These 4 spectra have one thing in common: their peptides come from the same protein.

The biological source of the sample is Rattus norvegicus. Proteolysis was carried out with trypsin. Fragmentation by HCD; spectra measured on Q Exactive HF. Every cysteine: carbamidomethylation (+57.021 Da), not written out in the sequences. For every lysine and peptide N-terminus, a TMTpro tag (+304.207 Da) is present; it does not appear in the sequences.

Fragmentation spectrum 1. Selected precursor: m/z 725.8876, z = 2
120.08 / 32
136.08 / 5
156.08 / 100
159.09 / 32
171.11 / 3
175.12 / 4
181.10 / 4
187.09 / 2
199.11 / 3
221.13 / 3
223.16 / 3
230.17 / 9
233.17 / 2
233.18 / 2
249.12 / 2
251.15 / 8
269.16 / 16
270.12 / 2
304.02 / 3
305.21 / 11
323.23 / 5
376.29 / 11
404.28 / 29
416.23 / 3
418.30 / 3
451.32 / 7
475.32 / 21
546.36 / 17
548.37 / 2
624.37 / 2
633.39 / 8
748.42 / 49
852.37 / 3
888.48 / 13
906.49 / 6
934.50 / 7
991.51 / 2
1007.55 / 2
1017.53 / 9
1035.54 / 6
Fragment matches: y1 +H = 156.08 | y2 +L = 269.16 | y3 +F = 416.23 | b1 +V = 404.28 | b2 +A = 475.32 | b3 +A = 546.36 | b4 +S = 633.39 | b5 +D = 748.42 | b6 +W = 934.50 | b7 +T = 1035.54 | y2-18 = 251.15 | b7-18 = 1017.53 | a1 = 376.29 | a7 = 1007.55 | internal TF-28 = 221.13 | internal TF = 249.12 | immonium F = 120.08 | immonium W = 159.09 | whole tag = 305.21
Peptide: VAASDWTFLH
Probability correct: 99%

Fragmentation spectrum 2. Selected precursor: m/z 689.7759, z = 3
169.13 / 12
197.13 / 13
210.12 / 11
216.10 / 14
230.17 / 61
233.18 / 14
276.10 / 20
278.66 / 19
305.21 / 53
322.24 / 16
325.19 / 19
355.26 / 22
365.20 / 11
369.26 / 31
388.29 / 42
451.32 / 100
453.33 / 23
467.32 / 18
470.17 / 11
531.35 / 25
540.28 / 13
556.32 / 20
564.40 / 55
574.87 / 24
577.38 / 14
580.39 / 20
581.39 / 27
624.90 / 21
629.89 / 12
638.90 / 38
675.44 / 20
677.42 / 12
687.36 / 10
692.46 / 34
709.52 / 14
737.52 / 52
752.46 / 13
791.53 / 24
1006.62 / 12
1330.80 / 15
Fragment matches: y1 +K = 451.32 | y2 +L = 564.40 | y3 +Q = 692.46 | y4 +V = 791.53 | y6 +SQ = 1006.62 | y9 +PVQ = 1330.80 | b1 +K = 737.52 | b1^2+ = 369.26 | b3^2+ +PV = 467.32 | b4^2+ +Q = 531.35 | b5^2+ +S = 574.87 | b6^2+ +Q = 638.90 | b8^2+ +VQ = 752.46 | y3-17 = 675.44 | b6-18^2+ = 629.89 | a1 = 709.52 | internal PV-28 = 169.13 | internal PV = 197.13 | internal QS = 216.10 | internal PVQ = 325.19 | internal PVQSQ = 540.28 | whole tag = 305.21
Peptide: KPVQSQVQLK
Probability correct: 99%

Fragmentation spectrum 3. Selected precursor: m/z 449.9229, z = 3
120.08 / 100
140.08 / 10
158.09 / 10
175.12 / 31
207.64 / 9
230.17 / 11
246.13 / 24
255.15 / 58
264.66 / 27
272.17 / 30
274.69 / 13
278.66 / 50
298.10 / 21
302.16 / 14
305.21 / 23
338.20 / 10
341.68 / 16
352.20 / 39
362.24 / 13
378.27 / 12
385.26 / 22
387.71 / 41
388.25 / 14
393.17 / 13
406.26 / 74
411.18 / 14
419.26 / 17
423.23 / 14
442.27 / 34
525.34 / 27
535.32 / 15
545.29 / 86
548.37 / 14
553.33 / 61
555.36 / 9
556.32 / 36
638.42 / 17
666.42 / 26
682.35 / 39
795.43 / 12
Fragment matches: y1 +R = 175.12 | y2 +P = 272.17 | y3 +L = 385.26 | y4 +C = 545.29 | y5 +H = 682.35 | y5^2+ = 341.68 | y6 +L = 795.43 | b1 +T = 406.26 | b2 +F = 553.33 | b3 +L = 666.42 | y1-17 = 158.09 | y2-17 = 255.15 | b2-18 = 535.32 | a1 = 378.27 | a2 = 525.34 | a3 = 638.42 | internal HC = 298.10 | internal LHC = 411.18 | immonium F = 120.08 | whole tag = 305.21
Peptide: TFLHCLPR
Probability correct: 99%

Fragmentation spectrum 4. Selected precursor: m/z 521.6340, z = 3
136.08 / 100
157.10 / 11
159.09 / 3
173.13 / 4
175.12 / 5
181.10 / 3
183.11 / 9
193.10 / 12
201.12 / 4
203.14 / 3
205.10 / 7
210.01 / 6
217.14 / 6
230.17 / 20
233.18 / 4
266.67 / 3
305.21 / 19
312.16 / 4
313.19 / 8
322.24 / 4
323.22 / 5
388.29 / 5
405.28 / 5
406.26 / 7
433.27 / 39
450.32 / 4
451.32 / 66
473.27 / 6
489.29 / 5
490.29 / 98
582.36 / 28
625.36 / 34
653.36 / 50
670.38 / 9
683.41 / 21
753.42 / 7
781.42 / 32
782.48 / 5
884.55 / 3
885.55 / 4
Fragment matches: y1 +K = 451.32 | y2 +M = 582.36 | y3 +T = 683.41 | y4 +V = 782.48 | b1 +Q = 433.27 | b2 +G = 490.29 | b3 +Y = 653.36 | b4 +Q = 781.42 | b2-17 = 473.27 | a1 = 405.28 | a3 = 625.36 | a4 = 753.42 | internal VT-28 = 173.13 | internal VT-18 = 183.11 | internal VT = 201.12 | immonium Y = 136.08 | whole tag = 305.21
Peptide: QGYQVTMK
Probability correct: 99%

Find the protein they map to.
Ornithine transcarbamylase, mitochondrial (Otc, P00481).

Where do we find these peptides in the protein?
KPVQSQVQLK (29-38), QGYQVTMK (282-289), VAASDWTFLH (293-302), TFLHCLPR (299-306).

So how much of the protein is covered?
9% of the sequence (32 out of 354 residues).